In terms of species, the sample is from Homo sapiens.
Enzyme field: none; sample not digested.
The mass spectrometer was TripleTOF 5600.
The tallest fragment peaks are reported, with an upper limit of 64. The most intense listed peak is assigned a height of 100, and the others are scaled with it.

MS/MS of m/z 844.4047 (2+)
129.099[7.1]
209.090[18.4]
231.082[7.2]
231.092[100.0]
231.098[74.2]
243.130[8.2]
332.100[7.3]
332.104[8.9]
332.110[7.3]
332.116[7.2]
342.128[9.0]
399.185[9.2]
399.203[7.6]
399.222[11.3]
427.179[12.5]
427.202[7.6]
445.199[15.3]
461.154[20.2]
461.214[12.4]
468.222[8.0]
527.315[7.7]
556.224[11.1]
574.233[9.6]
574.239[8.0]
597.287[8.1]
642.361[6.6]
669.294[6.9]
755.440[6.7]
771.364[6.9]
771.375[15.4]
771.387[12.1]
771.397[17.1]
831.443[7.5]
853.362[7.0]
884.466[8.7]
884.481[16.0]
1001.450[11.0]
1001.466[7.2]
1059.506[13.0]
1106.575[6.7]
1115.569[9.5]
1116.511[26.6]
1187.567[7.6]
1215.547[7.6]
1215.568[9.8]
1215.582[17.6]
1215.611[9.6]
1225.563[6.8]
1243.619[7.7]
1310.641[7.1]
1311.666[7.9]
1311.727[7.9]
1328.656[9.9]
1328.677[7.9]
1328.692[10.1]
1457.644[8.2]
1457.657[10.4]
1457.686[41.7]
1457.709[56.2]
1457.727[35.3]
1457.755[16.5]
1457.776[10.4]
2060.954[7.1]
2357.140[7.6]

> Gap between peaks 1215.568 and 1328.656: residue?
The gap comes to 113.088. The residue that fits is leucine or isoleucine (L/I), residue mass 113.084.

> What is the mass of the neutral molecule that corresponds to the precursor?
It comes to 1686.795 Da, via (m/z − 1.00728) × 2.

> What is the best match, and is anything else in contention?
ESDLEIDKEGVIEPD, probability 99%

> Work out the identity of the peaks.
231.098 y2; 1457.709 b13; 1116.511 b10; 445.199 b4; 427.179 b4-H2O; 399.222 internal EGVI; 556.224 b5-H2O; 1328.656 b12; 1215.568 b11; 574.233 b5; 342.128 y3-H2O; 1243.619 y11; 332.110 b3; 1001.466 y9; 1310.641 b12-H2O; 771.364 y14-NH3++

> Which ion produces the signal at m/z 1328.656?
The peak at m/z 1328.656 is assigned to b12, which represents the first 12 residues (ESDLEIDKEGVI), charge 1+.

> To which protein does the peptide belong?
Putative protein FAM10A4 (ST13P4, Q8IZP2), residues 74 to 88 (shared; other genes: 2).